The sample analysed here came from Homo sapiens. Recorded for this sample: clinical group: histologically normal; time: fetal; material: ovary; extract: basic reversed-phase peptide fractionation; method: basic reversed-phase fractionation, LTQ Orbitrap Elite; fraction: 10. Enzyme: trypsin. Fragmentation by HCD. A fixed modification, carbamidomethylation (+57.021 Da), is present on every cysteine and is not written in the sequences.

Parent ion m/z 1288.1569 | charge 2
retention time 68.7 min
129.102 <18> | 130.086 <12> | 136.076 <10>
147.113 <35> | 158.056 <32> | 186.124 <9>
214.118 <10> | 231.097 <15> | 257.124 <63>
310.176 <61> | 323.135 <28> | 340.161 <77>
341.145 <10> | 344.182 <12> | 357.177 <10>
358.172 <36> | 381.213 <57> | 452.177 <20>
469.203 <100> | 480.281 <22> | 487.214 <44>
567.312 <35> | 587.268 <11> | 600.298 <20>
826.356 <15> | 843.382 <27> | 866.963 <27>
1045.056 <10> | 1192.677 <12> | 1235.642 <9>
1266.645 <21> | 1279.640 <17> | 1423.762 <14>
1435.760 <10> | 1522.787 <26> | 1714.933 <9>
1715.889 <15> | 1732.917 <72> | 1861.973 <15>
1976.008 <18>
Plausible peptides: {"(+43.01)-NVTELNEPLSNEERNLLSVAYK": 0.99}
Modified residues: carbamylation on the N-terminus; Calculated monoisotopic mass: 2574.2926 Da; Mass error: +2.6 ppm; Matched intensity: 88%
Fragment annotation: 469.20 [b4-H2O], 340.16 [b3-H2O], 1732.92 [y15], 257.12 [b2], 310.18 [y2], 381.21 [y3], 487.21 [b4], 358.17 [b3], 567.31 [y5], 147.11 [y1], 158.06 [b1], 866.96 [y15²⁺], 843.38 [b7], 1522.79 [y13], 480.28 [y4], 600.30 [b5], 129.10 [y1-H2O], 1976.01 [y17], 1279.64 [precursor-NH3²⁺], 1715.89 [y15-NH3], 826.36 [b7-NH3], 231.10 [int TE], 1861.97 [y16], 344.18 [int TEL], 130.09 [y1-NH3], 1192.68 [y10], 136.08 [imm(Y)], 341.15 [b3-NH3], 357.18 [int ELN], 1045.06 [y18²⁺], 1435.76 [y12]